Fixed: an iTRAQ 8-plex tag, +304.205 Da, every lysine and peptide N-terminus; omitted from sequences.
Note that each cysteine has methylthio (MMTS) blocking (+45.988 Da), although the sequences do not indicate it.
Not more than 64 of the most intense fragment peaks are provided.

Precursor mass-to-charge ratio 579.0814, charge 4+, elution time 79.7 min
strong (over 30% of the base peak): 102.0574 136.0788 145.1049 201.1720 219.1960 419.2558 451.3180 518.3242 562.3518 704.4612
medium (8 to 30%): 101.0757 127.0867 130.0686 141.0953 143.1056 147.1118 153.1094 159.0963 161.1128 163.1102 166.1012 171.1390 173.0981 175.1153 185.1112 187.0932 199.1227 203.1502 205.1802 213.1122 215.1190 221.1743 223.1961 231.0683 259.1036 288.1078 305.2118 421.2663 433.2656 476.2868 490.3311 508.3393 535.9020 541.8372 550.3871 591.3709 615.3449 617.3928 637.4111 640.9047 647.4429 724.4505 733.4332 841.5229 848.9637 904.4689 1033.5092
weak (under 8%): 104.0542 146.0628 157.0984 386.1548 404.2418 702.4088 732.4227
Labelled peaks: {"451.3180": "y1 +K", "550.3871": "y2 +V", "647.4429": "y3 +P", "704.4612": "y4 +G", "841.5229": "y5 +H", "421.2663": "y5^2", "541.8372": "y7^2 +LQ", "591.3709": "y8^2 +V", "640.9047": "y9^2 +V", "848.9637": "y13^2", "419.2558": "b1 +N", "518.3242": "b2 +V", "617.3928": "b3 +V", "732.4227": "b4 +D", "904.4689": "b6 +DG", "1033.5092": "b7 +E", "490.3311": "a2", "305.2118": "cleaved tag"}
Top candidate: NVVDDGEVVLQHGPVK (99%)
Chemical formula: C88[13C]14H169N27[15N]2O31
Theoretical neutral mass: 2312.2950 Da
Error: +0.7 ppm
Share of listed intensity explained: 43%
From protein: Mitochondrial inner membrane protease subunit 2 (LLUT_LOCUS11450, A0AAV1WM06)
Residues: 169-184
Order taken from the database: D5-G6, L10-Q11

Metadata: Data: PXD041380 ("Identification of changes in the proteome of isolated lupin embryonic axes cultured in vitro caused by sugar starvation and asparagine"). Organisms in this study: Lupinus albus and Lupinus mutabilis. Sample details: material: embryonic axes; time: 96 h in vitro culture; medium: Heller medium. Peptides were generated by digestion with trypsin. What were the spectra measured on? Q Exactive.